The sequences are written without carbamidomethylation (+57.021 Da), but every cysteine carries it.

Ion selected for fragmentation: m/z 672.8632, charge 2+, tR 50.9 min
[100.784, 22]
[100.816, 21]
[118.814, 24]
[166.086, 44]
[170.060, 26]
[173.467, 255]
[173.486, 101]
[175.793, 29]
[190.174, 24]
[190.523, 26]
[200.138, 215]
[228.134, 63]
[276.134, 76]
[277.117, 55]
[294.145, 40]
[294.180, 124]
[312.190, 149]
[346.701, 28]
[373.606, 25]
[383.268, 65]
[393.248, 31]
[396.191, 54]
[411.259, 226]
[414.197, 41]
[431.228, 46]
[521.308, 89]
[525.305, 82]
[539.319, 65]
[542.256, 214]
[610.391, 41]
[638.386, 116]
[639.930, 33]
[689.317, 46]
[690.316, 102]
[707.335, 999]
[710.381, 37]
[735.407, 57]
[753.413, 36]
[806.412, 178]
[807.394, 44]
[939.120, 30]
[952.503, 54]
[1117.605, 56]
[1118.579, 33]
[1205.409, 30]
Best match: NIPTIVPGSTAQF - strong
PTMs: none
Formula: C61H97N15O19
Calculated monoisotopic mass: 1343.7085 Da
Error: +2.5 ppm
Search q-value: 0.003
Protein: RNA polymerase II degradation factor 1 (def1, B6K1K5)
Residues: 355-367
Species: Schizosaccharomyces japonicus
Precursor neutral mass: 1343.712 Da
Marked peaks:
y1: 166.086
a2: 200.138
b2: 228.134
y2-18: 276.134
y2-17: 277.117
y2: 294.145
internal IPT-18: 294.180
internal IPT: 312.190
internal PTIV: 411.259
internal PGSTA: 414.197
b5-18: 521.308
b5: 539.319
internal PGSTAQ: 542.256
a6: 610.391
b6: 638.386
y7-18: 689.317
y7-17: 690.316
y7: 707.335
y8: 806.412

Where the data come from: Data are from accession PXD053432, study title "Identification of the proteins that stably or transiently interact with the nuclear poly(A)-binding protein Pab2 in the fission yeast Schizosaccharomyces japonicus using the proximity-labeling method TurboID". Species sampled: Schizosaccharomyces japonicus. Protease used: trypsin. Spectra were recorded on Orbitrap Fusion using HCD fragmentation.